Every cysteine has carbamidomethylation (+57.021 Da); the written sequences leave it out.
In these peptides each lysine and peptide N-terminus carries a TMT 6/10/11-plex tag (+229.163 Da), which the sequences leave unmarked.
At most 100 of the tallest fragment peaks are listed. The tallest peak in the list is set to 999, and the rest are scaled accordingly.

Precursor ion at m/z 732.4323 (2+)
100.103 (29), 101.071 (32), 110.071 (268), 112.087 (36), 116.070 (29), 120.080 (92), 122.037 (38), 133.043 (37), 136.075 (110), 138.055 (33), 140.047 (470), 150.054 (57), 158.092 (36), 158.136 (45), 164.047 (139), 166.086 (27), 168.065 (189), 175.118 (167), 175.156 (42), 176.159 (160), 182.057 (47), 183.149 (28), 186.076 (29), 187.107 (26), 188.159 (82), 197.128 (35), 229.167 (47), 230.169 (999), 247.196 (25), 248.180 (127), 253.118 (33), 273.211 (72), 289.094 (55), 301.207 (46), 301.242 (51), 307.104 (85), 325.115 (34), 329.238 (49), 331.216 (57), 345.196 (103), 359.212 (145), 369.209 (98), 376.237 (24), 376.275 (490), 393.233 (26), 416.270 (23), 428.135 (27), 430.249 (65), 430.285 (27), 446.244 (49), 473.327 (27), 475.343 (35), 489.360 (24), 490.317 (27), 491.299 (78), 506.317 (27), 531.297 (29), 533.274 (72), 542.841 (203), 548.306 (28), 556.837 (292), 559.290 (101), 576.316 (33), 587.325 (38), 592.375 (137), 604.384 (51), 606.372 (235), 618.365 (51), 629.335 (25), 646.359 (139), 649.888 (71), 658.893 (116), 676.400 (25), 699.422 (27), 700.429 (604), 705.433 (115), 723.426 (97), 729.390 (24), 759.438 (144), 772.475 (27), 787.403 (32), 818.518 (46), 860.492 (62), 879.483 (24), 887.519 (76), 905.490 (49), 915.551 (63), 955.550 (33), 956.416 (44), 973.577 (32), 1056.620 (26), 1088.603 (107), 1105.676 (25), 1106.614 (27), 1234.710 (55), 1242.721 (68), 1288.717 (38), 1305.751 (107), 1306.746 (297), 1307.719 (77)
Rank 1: ESSLITIDK, probability 90%
Mass error: -10.1 ppm | Cleavages seen: 8 of 8 | Source protein: PDZ domain-containing protein (NEMVEDRAFT_v1g239158, A7RLM6) | Residues: 415-423 | Precursor neutral mass: 1462.850 Da | Stretches of unproven order: none
Fragment assignments: y1+ = 376.275 | y2+ = 491.299 | y3+ = 604.384 | y4+ = 705.433 | y5+ = 818.518 | y8+ = 1105.676 | b1+ = 359.212 | b2+ = 446.244 | b3+ = 533.274 | b4+ = 646.359 | b5+ = 759.438 | b6+ = 860.492 | b7+ = 973.577 | b8+ = 1088.603 | a1+ = 331.216 | a4+ = 618.365 | precursor-H2O++ = 723.426 | intact tag = 230.169

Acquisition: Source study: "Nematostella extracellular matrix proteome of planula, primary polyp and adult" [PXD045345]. The material is from Nematostella vectensis. Proteins were subjected to digestion with trypsin. Tandem mass spectra were obtained on Q Exactive.